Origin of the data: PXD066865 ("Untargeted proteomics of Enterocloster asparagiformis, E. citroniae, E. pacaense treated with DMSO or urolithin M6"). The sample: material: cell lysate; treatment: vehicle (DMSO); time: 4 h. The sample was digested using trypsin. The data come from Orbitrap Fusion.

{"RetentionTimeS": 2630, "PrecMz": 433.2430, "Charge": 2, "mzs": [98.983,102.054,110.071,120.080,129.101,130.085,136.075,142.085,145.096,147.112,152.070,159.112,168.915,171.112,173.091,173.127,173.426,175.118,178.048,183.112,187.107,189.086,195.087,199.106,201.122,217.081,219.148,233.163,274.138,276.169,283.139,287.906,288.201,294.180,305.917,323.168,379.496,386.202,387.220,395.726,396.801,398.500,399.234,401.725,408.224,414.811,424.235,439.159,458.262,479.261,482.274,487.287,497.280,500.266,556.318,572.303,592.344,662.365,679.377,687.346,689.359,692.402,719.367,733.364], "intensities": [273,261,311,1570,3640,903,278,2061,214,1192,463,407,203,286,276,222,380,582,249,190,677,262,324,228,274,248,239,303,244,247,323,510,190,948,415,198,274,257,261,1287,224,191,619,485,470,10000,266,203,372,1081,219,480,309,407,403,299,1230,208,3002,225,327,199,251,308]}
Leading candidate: K[+58.0055]SIANFK
Confidence: 0.75
Next best: other 0.25
Observed mass: 864.471 Da
Interpreted peaks: 120.080: imm F, 129.101: y(1)-H2O, 130.085: y(1)-NH3, 147.112: y(1), 159.112: a(1), 274.138: b(2), 276.169: y(2)-H2O, 294.180: y(2), 386.202: int. SIAN, 387.220: b(3), 408.224: y(3), 424.235: precursor-H2O++, 458.262: b(4), 479.261: y(4), 572.303: b(5), 592.344: y(5), 679.377: y(6), 719.367: b(6)